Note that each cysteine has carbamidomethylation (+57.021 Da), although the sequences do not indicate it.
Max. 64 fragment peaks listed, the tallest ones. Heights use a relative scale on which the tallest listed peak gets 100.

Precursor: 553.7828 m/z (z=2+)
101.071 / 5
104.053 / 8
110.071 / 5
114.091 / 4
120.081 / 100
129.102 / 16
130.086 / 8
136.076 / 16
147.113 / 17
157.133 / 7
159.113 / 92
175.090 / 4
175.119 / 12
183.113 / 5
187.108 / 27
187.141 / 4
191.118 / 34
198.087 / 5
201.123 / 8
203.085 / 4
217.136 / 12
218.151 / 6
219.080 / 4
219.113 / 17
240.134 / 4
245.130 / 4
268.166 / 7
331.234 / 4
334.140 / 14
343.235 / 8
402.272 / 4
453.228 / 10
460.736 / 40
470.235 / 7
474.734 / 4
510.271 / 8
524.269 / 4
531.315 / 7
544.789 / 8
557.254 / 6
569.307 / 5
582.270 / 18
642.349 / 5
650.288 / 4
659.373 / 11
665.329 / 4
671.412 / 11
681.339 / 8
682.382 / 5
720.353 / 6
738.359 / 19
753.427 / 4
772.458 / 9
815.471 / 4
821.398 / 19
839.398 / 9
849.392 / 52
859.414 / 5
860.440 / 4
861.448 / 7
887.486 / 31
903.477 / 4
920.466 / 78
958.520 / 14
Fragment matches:
104.053 Imm-M
120.081 Imm-F
159.113 a(2)
175.119 y(1)
183.113 internal VT[-18.0106]
187.108 b(2)
240.134 internal VT[-18.0106]G
268.166 b(3)-H2O
453.228 y(3)
460.736 y(8)++
510.271 y(9)++
582.270 y(4)
681.339 y(5)
720.353 y(6)-H2O
738.359 y(6)
821.398 y(7)
920.466 y(8)
Potential peptides:
1. SVVT[-18.0106]GVEMFR | 85%
Chemical formula: C49H79N13O14S
Monoisotopic mass: 1105.5590 Da
Precursor mass error: -7.2 ppm

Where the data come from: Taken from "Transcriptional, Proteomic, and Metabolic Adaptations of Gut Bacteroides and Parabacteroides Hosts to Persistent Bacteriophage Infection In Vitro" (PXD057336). Proteolysis: trypsin. Instrument: Orbitrap Exploris 480; fragmentation: HCD.